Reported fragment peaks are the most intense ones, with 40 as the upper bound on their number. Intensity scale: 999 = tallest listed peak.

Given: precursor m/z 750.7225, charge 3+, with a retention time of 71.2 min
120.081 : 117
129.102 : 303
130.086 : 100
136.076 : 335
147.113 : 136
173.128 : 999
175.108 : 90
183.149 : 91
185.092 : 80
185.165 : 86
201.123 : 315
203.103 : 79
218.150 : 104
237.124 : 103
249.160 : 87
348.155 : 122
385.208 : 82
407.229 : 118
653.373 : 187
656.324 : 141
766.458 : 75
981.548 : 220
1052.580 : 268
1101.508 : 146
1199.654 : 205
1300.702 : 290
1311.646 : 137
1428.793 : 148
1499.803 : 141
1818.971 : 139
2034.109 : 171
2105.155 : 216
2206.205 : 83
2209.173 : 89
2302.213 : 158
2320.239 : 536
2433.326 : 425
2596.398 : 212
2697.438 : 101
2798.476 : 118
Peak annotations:
- 120.081: imm(F)
- 129.102: y1-H2O
- 130.086: y1-NH3
- 136.076: imm(Y)
- 147.113: y1
- 185.165: a2
- 407.229: y3
- 656.324: b7
- 1101.508: y9
- 1311.646: y11
Peptide: LVADAADIVAPITETSEFPYK
Estimated confidence: strong, 90%
Elemental formula: C103H160N22O34
Monoisotopic mass: 2249.1467 Da
Bond coverage: 5 of 20
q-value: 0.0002
Measured neutral mass: 2249.146 Da
Peptide ends: one end was not made by the enzyme

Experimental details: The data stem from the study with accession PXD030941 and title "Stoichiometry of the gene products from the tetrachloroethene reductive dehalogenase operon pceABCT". The peptides result from digestion with trypsin. Acquisition instrument: Orbitrap Exploris 480.